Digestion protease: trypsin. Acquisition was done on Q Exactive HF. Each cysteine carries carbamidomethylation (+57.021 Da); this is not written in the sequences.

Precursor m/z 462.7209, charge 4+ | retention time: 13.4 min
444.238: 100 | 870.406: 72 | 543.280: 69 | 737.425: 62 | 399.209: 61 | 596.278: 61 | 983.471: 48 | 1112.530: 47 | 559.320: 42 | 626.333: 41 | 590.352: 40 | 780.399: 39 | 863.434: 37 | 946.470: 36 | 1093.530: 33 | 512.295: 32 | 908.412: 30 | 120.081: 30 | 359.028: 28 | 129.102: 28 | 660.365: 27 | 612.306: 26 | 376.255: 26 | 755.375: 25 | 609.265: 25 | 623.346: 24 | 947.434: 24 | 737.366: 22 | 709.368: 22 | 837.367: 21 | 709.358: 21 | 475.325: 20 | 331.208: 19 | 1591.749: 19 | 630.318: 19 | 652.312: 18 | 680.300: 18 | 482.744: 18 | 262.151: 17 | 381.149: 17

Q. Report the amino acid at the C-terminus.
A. Arginine, R.

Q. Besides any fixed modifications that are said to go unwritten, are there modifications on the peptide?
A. The answer is no.

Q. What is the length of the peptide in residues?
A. Its length is 18 residues.

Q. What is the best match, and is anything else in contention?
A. GGAADGAHVEIDENLHSR
Confidence: near certain

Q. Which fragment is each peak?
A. [(262.151, "y2"), (381.149, "int(DGAH)"), (399.209, "y3"), (512.295, "y4"), (626.333, "y5"), (737.366, "y6-H2O"), (755.375, "y6"), (837.367, "b17^2"), (870.406, "y7"), (983.471, "y8"), (1112.530, "y9"), (1591.749, "y14")]
Another precursor seems to contribute: KGDASHLATTEFDVTKK, 4+, precursor 462.74. Ions: y3 376.255, y4 475.325, y5 590.352, b6 596.278, b7 709.358, b8 780.399